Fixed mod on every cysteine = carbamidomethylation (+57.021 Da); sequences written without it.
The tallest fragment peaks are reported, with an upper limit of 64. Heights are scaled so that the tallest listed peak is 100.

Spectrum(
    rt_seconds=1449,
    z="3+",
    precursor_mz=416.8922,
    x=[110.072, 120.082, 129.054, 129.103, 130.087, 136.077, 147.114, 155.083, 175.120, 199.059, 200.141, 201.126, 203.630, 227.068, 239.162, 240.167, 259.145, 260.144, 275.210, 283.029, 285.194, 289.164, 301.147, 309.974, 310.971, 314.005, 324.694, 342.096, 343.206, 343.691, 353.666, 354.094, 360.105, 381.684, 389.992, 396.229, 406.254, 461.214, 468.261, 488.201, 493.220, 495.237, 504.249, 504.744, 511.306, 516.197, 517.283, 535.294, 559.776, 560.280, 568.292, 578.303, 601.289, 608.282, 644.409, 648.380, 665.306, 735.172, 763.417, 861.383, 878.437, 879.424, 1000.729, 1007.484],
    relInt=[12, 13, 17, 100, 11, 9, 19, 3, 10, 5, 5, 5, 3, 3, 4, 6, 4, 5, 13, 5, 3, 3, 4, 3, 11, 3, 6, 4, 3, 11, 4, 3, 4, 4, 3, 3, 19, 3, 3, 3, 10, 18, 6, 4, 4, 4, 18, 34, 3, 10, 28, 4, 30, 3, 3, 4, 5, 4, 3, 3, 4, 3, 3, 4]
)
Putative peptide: IKEDDIEMKK - near certain, 99%
PTMs: none
Elemental formula: C53H93N13O19S
Precursor error: +9.3 ppm
Measured neutral mass: 1247.655 Da
Order not shown by the fragments: none
What each peak is:
* 129.103 = y1-18
* 130.087 = y1-17
* 147.114 = y1
* 203.630 = y3(2+)
* 259.145 = y4-18(2+)
* 260.144 = int(MK)
* 275.210 = y2
* 301.147 = b5(2+)
* 324.694 = y5(2+)
* 342.096 = int(EDD-18)
* 360.105 = int(EDD)
* 406.254 = y3
* 488.201 = int(KEDD)
* 495.237 = y8-18(2+)
* 504.249 = y8(2+)
* 517.283 = y4-18
* 535.294 = y4
* 559.776 = y9-17(2+)
* 568.292 = y9(2+)
* 601.289 = b5
* 648.380 = y5
* 878.437 = y7
* 1007.484 = y8

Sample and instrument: Species of origin: Homo sapiens. Proteins were cut into peptides with trypsin. Fragmentation technique: HCD.